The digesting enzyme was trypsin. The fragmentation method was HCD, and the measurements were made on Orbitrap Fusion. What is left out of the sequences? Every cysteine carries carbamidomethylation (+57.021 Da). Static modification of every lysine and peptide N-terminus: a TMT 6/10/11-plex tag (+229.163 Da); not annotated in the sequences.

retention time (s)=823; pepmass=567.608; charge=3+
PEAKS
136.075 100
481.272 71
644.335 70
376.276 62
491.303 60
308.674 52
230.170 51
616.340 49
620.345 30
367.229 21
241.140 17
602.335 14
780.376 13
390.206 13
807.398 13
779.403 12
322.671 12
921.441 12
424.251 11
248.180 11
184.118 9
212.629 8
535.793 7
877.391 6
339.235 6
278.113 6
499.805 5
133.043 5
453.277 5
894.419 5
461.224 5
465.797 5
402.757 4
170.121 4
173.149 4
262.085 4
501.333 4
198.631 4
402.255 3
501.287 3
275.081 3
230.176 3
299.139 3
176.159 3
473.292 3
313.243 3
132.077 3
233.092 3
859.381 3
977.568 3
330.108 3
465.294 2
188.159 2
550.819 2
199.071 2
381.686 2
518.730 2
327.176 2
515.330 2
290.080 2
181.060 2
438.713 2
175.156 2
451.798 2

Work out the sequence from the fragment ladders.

The precursor m/z of 567.608 at charge 3+ translates to a neutral mass of 1699.802 Da.

y-ion ladder, read starting at the C-terminus, from H2O plus a proton (19.018):
y1 376.276: +357.258 = K(+229.16)
y2 491.303: +115.027 = D
y3 620.345: +129.042 = E
y4 780.376: +160.031 = C(+57.02)
y5 894.419: +114.043 = N
Remaining mass between the last y ion and MH+: 806.39 = a gap, left open

b series, read from the N-terminus, beginning at a proton (1.007):
b1 367.229: +366.222 = H with the terminal +229.16
b2 424.251: +57.022 = G
b3 481.272: +57.021 = G
b4 644.335: +163.063 = Y
b5 807.398: +163.063 = Y
b6 921.441: +114.043 = N

Spectrum assigned to HGGYYNCEDK (calc. 1699.803 Da).

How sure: almost certain
Fragment matches: {"133.043": "Imm-C(cam)", "136.075": "Imm-Y", "184.118": "b1++", "212.629": "b2++", "230.170": "whole tag", "241.140": "b3++", "262.085": "internal-CE-CO", "275.081": "internal-NC", "278.113": "internal-YN", "290.080": "internal-CE", "322.671": "b4++", "339.235": "a1", "367.229": "b1", "376.276": "y1", "381.686": "y4-H2O++", "424.251": "b2", "453.277": "a3", "461.224": "b6++", "473.292": "y2-H2O", "481.272": "b3", "491.303": "y2", "602.335": "y3-H2O", "616.340": "a4", "620.345": "y3", "644.335": "b4", "779.403": "a5", "780.376": "y4", "807.398": "b5", "877.391": "y5-NH3", "894.419": "y5", "921.441": "b6"}